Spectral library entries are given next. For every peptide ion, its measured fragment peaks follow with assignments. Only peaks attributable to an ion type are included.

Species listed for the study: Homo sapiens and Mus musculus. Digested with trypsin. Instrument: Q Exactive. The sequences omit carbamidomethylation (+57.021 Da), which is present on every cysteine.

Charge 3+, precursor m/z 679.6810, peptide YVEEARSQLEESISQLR
(173.1285 5) <int(SI-CO)>
(175.1189 12) <y1>
(201.1215 3) <int(SI)>
(216.0971 5) <int(SQ)>
(235.1434 71) <a2>
(263.1382 17) <b2>
(503.2972 14) <y4>
(616.3757 7) <y5>
(703.4037 12) <y6>
(758.9043 17) <y13^2>
(823.4288 15) <y14^2>
(823.9299 18) <y14^2 M+1>
(832.4517 13) <y7>
(878.9434 21) <y15-H2O^2>
(887.9490 100) <y15^2>
(937.4884 17) <y16^2>
(937.9830 23) <y16^2 M+1>
(961.4908 5) <y8>
(963.4531 5) <b8>
(1205.5771 5) <b10>
Probability correct: 0.99

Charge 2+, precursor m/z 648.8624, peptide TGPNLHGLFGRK
(110.0713 13) <immonium H>
(129.1018 17) <y1-H2O>
(159.0764 7) <b2>
(212.1026 29) <int(PN)>
(269.1237 6) <int(GPN)>
(325.1873 9) <int(PNL)>
(360.2347 10) <y3>
(370.1708 15) <b4>
(407.7373 13) <y7^2>
(455.2621 15) <a5>
(466.2290 15) <b5-NH3>
(483.2552 19) <b5>
(507.3021 16) <y4>
(521.3030 8) <y9^2>
(561.3152 15) <y10-NH3^2>
(569.8264 87) <y10^2>
(575.8077 16) <b11^2>
(589.8250 9) <y11-NH3^2>
(598.3367 38) <y11^2>
(602.3038 10) <b6-H2O>
(620.3912 6) <y5>
(639.8566 26) <parent-H2O^2>
(640.3506 46) <parent-NH3^2>
(677.4101 82) <y6>
(790.4189 5) <b8>
(797.4434 6) <y7-NH3>
(814.4675 100) <y7>
(927.5485 18) <y8>
(1041.5986 12) <y9>
Probability correct: 0.99

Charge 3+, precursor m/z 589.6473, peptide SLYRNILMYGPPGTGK
(127.0862 10) <int(GP-CO)>
(129.1021 32) <y1-H2O>
(136.0754 90) <immonium Y>
(147.1127 6) <y1>
(155.0811 12) <int(GP)>
(173.1282 25) <a2>
(186.1234 6) <y2-H2O>
(201.1227 11) <b2>
(221.0918 7) <int(YG)>
(278.6578 24) <y6^2>
(305.1787 4) <y3>
(307.1700 5) <y7^2>
(353.1821 5) <int(PPGT)>
(362.2022 4) <y4>
(365.6987 6) <b6-NH3^2>
(374.2098 12) <b6^2>
(410.2028 7) <int(PPGTG)>
(441.2465 7) <y5-H2O>
(459.2552 45) <y5>
(520.2896 8) <b4>
(538.2983 14) <y6-H2O>
(547.3008 5) <int(LYRN)>
(556.3091 100) <y6>
(595.3184 9) <y7-H2O>
(613.3286 97) <y7>
(634.3320 38) <b5>
(719.4177 27) <a6>
(730.3871 4) <b6-NH3>
(747.4141 76) <b6>
(776.3928 67) <y8>
(783.9069 13) <y14^2>
(832.5026 19) <a7>
(860.4965 79) <b7>
(907.4344 43) <y9>
(963.5463 19) <a8>
(991.5391 59) <b8>
(1211.6310 8) <b10>
Probability correct: 0.99

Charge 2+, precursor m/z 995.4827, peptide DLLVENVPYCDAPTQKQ
(169.0974 4) <int(AP)>
(201.1229 14) <a2>
(213.1604 5) <int(LV)>
(229.1177 42) <b2>
(275.1712 9) <y2>
(342.2016 56) <b3>
(343.1616 13) <int(VEN)>
(386.2066 4) <y3-NH3>
(441.2703 16) <b4>
(455.2622 16) <int(PTQK)>
(570.3137 5) <b5>
(601.3281 39) <y5>
(607.2203 6) <int(PYCDA)>
(667.3328 9) <b6-NH3>
(672.3688 15) <y6>
(684.3515 13) <b6>
(766.4033 4) <b7-NH3>
(783.4197 25) <b7>
(947.4174 5) <y8>
(1190.5132 6) <y10-NH3>
(1207.5410 100) <y10>
(1306.6281 8) <y11>
(1420.6562 7) <y12>
(1549.6959 8) <y13>
(1648.7727 5) <y14>
(1649.7751 6) <y14 M+1>
Probability correct: 0.99